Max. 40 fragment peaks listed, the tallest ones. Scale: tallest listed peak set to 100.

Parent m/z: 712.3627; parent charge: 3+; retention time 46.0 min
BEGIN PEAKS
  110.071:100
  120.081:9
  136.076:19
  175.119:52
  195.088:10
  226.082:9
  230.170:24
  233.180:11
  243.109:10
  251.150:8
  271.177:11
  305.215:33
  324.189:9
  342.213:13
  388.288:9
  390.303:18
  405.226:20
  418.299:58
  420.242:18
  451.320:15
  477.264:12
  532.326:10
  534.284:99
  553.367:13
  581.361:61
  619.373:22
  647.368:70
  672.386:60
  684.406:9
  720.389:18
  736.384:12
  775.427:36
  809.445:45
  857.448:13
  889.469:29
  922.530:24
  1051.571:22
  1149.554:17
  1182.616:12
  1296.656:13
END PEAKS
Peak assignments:
110.071,immonium H
175.119,y1
195.088,HG internal
243.109,QN internal
251.150,LH internal
271.177,y2-NH3
305.215,tag ion
420.242,b1
477.264,b2
532.326,y4
534.284,b3
619.373,a4
647.368,b4
720.389,y6
775.427,b5
857.448,y7
889.469,b6
1182.616,y10-CH4SO
1296.656,y11-CH4SO
Plausible peptides:
#1 (tmtpro)-DGGLQNM(ox)ELHGMIMLR	high, 90%
#2 (tmtpro)-DGGLQNMELHGM(ox)IMLR	very low, 10%
Localization is not certain.
Molecular formula: C83[13C]7H152N24[15N]2O27S3
Explained intensity: 55%
Organism: Homo sapiens
Precursor neutral mass: 2134.066 Da
Residues the ladder does not order: M7-L9, G11-M12, I13-L15

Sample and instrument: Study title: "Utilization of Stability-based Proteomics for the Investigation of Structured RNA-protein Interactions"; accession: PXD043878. The sample under study is from Homo sapiens. The sample: strain: LNCaP; material: nuclear lysate. Digested with trypsin. MS instrument: Orbitrap Exploris 480 | fragmentation: HCD.